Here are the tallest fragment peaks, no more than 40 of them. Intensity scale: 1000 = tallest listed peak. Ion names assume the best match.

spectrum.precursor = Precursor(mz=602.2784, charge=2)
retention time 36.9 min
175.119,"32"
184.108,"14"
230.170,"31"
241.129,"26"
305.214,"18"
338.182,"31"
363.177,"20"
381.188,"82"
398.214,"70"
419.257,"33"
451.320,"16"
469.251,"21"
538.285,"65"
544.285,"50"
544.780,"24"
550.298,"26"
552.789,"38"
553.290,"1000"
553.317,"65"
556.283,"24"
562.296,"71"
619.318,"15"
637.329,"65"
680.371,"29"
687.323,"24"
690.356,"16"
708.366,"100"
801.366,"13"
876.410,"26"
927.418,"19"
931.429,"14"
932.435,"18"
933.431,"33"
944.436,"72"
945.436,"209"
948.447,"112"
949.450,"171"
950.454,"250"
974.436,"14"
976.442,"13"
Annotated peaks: 553.290 [prec-H3PO4++], 708.366 [b4], 398.214 [y4-H3PO4], 637.329 [b3], 419.257 [b1], 175.119 [y1], 680.371 [a4], 550.298 [b2], 687.323 [y7-H3PO4], 556.283 [y6-H3PO4], 469.251 [y5-H3PO4], 305.214 [intact tag], 690.356 [b4-H2O], 619.318 [b3-H2O]
First choice: [TMTpro]-NMSAPGS[Phospho]R
Probability: 99%
Mods: a TMTpro tag on the N-terminus and phosphorylation on S7; Molecular formula: C39[13C]7H80N13[15N]2O18PS; Calculated monoisotopic mass: 1202.5440 Da; Precursor mass error: -1.4 ppm; Explained intensity: 50%; Protein: Desmoplakin (Dsp, E9Q557); Position in protein: 2830-2837; Protein's organism: Mus musculus; Stretches of unproven order: P5-S7

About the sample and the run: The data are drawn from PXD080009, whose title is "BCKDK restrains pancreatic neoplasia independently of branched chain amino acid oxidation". Origin (species): Mus musculus. Conditions of this sample: material: pancreas tissue; extract: phosphopeptide enrichment (Fe-NTA). The sample was digested using trypsin. MS instrument: Orbitrap Fusion Lumos | fragmentation: HCD.